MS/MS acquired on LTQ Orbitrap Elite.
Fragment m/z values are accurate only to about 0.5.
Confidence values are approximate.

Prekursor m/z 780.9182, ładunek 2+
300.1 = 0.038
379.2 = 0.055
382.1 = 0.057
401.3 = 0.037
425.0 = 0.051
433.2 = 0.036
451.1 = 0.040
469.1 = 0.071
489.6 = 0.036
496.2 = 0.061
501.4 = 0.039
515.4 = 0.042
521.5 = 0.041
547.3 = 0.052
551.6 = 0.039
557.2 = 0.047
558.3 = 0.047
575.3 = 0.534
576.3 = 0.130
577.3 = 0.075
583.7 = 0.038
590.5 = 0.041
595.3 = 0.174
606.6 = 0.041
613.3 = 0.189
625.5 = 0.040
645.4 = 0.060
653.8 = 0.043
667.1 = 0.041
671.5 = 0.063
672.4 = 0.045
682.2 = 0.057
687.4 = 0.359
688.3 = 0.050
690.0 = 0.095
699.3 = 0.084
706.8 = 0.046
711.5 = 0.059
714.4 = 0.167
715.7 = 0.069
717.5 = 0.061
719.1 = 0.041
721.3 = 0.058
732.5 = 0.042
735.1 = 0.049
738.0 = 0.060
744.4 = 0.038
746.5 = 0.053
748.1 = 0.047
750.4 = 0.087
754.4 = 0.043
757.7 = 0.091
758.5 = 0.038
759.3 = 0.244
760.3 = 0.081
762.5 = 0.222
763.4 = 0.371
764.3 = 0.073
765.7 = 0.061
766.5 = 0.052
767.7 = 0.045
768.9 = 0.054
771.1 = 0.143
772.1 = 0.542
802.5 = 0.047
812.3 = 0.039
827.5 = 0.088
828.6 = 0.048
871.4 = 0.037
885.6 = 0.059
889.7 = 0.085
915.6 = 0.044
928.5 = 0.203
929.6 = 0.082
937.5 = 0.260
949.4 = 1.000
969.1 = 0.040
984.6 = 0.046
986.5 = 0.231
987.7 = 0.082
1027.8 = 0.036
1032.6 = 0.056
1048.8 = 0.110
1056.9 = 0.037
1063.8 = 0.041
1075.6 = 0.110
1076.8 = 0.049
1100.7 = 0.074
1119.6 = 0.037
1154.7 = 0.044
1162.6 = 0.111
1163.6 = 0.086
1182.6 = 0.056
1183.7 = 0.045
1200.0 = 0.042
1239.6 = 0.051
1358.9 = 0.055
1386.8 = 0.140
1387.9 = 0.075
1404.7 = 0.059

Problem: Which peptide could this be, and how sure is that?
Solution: [Ammonia-loss]-QAAQSFTLRPVGFR [very high, 99%]

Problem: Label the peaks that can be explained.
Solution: 379.2 is y3, 382.1 is b4, 451.1 is b5-H2O, 469.1 is b5, 558.3 is y5-NH3, 575.3 is y5, 576.3 is y5 13C, 690.0 is y12++, 699.3 is b7-H2O, 714.4 is y6-NH3, 717.5 is b7, 772.1 is prec-H2O++, 812.3 is b8-H2O, 827.5 is y7-NH3, 828.6 is y7-NH3 13C, 928.5 is y8-NH3, 929.6 is y8-NH3 13C, 986.5 is b9, 1075.6 is y9-NH3, 1076.8 is y9-NH3 13C, 1162.6 is y10-NH3, 1163.6 is y10-NH3 13C, 1182.6 is b11, 1183.7 is b11 13C, 1239.6 is b12, 1386.8 is b13, 1387.9 is b13 13C

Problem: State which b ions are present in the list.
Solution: b4, b5, b7, b9, b11, b12 and b13.

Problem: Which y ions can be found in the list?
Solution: y3, y5 and y12.

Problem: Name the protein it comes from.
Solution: Integrin beta-5 (Itgb5, O70309), residues 437 to 450.

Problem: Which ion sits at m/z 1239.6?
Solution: m/z 1239.6 is due to b12, that is, the first 12 residues (QAAQSFTLRPVG), charge 1+.